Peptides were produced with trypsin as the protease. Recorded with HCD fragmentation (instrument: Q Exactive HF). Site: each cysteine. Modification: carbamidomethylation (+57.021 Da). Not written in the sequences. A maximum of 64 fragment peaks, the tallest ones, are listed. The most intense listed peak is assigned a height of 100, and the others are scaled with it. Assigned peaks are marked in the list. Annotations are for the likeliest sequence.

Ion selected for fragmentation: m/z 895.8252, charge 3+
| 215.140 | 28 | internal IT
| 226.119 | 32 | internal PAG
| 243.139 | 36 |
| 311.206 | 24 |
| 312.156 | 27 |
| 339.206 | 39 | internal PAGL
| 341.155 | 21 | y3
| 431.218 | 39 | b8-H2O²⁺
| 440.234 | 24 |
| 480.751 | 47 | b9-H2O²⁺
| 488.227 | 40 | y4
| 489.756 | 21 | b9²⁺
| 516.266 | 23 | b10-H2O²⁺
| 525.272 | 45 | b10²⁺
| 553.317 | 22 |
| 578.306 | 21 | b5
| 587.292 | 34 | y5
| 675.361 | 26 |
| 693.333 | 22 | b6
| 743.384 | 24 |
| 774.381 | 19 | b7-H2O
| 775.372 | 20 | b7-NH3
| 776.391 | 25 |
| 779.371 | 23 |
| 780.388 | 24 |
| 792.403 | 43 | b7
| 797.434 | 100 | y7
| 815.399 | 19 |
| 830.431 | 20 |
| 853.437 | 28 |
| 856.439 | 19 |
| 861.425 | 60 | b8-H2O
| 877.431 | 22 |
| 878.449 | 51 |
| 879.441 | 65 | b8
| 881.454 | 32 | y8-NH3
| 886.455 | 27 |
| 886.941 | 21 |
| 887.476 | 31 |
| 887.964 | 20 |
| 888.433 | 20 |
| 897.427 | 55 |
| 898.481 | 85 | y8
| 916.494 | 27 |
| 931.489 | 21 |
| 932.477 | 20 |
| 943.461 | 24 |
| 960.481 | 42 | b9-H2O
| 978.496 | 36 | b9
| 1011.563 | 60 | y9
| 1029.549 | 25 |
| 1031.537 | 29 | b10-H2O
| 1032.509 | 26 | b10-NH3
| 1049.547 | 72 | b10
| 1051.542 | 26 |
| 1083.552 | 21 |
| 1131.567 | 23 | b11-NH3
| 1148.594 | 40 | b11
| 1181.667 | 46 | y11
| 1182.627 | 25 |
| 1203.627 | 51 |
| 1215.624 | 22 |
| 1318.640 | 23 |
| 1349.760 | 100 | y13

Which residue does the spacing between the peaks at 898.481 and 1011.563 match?
Observed 113.082, residue mass 113.084, matched to leucine or isoleucine (L/I).

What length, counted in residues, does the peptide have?
Peptide length = 26 residues.

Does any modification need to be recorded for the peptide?
No, none to report.

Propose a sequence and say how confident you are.
QNHVVDVSVAVSTPAGLITPIVFNAH (prob. 99%)

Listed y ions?
y3, y4, y5, y7, y8, y9, y11 and y13.

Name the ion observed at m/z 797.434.
m/z 797.434 represents y7, namely the last 7 residues (PIVFNAH), charge 1+.

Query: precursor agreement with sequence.
Against the calculated m/z of 895.8168, the error is +9.4 ppm.

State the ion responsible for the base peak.
m/z 1349.760 is labelled y13, which refers to the last 13 residues (PAGLITPIVFNAH), charge 1+.